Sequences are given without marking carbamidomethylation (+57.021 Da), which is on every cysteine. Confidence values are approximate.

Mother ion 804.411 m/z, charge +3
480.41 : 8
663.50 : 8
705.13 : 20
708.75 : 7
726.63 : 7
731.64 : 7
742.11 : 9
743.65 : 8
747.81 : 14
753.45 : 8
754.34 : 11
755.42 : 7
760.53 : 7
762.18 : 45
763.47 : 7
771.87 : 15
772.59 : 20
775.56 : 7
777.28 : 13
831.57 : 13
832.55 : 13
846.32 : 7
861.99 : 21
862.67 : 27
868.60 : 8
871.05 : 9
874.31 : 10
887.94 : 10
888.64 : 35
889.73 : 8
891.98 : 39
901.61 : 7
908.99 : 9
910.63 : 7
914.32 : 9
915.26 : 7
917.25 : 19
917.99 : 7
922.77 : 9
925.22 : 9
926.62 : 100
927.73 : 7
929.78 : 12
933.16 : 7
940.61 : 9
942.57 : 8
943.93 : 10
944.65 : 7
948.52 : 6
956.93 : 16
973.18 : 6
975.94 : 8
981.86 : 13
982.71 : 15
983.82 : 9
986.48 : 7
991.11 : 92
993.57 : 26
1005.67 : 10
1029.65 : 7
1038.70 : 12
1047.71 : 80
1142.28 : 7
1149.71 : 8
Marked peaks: {"y4": 480.41, "y12^2+": 705.13, "y19^3+": 747.81, "y13^2+": 762.18, "y15^2+": 861.99, "b16^2+": 908.99, "y16^2+": 926.62, "b9-NH3": 986.48, "y17^2+": 991.11, "y18^2+": 1047.71, "y20^2+": 1149.71}
Proposed peptide: LGM(ox)LEETVNPEAQKFIDAVYK - confident, 99%
Modifications: oxidation on M3
Monoisotopic mass: 2410.2090 Da
Observed mass: 2410.211 Da

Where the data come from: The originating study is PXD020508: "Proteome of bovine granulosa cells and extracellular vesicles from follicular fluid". The sample derives from Bos taurus. Recorded for this sample: material: granulosa cells; setting: small antral follicles 3-6 mm; extract: SDS-PAGE 10 bands, in-gel trypsin digest. The digesting enzyme was trypsin. What were the spectra measured on? LTQ Orbitrap Velos. Low-resolution MS/MS; allow 0.5 m/z on fragment masses.